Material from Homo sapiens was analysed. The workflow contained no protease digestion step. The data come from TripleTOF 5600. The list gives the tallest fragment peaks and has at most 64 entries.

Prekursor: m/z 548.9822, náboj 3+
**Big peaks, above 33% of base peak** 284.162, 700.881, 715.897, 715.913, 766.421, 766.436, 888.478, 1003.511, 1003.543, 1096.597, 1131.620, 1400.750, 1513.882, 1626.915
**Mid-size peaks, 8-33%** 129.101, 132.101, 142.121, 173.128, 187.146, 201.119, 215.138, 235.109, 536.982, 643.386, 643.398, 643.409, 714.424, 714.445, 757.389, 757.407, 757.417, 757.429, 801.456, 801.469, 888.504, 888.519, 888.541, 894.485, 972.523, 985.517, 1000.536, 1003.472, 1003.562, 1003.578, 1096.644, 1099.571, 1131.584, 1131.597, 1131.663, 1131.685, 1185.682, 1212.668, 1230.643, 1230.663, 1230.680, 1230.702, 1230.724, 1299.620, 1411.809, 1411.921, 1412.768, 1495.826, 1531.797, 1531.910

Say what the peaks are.
| m/z | ion |
|---|---|
| 132.101 | y1 |
| 187.146 | a2 |
| 215.138 | b2 |
| 284.162 | b3-H2O |
| 643.386 | y6 |
| 700.881 | b14++ |
| 714.424 | y7 |
| 715.897 | y14++ |
| 757.417 | b15++ |
| 766.421 | y15++ |
| 801.456 | y8 |
| 888.478 | y9 |
| 985.517 | b10-NH3 |
| 1003.511 | y10 |
| 1131.620 | y11 |
| 1212.668 | b12-NH3 |
| 1230.680 | y12 |
| 1400.750 | b14 |
| 1412.768 | y14-H2O |
| 1495.826 | b15-H2O |

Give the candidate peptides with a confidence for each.
ITSIVKDSSAARNGLL
Reliability: 99%

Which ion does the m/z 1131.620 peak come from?
The peak at m/z 1131.620 is y11: the last 11 residues (KDSSAARNGLL), charge 1+.

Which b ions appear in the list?
b2, b14 and b15.

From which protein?
Syntenin-1 (SDCBP, O00560), residues 218 to 233.

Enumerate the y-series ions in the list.
y1, y6, y7, y8, y9, y10, y11, y12, y14 and y15.